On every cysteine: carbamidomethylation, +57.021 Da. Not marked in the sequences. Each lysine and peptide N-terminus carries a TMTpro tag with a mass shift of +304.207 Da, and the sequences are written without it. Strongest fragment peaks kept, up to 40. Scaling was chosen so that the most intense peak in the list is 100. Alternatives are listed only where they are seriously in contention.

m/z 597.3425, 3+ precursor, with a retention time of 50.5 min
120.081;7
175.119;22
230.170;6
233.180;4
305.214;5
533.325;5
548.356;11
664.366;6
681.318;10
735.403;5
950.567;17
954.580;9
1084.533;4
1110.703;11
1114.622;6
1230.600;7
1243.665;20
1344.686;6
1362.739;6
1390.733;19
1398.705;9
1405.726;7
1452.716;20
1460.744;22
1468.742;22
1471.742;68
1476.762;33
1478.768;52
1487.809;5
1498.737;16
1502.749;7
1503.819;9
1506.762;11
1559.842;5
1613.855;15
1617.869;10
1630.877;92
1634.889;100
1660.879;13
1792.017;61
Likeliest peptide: TCDKEFIIR (90%)
Modifications: only the fixed ones; Chemical formula: C67[13C]14H134N16[15N]4O22S; Theoretical neutral mass: 1789.0053 Da; Error: +0.2 ppm; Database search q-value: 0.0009; Neutral mass: 1789.006 Da
Peak assignments: immonium F (120.08); y1 (175.12); whole tag (305.21); y4 (548.36); b3 (681.32)

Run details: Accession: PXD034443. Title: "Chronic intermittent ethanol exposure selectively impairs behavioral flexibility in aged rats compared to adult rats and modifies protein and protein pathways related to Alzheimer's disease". The sample was obtained from Rattus norvegicus. Conditions of this sample: material: hippocampus; time: aged (70 weeks old at start); tmt mix: ethanol gavage and water gavage rats; fraction: 17. The peptides result from digestion with trypsin. The peptides were measured on Q Exactive HF.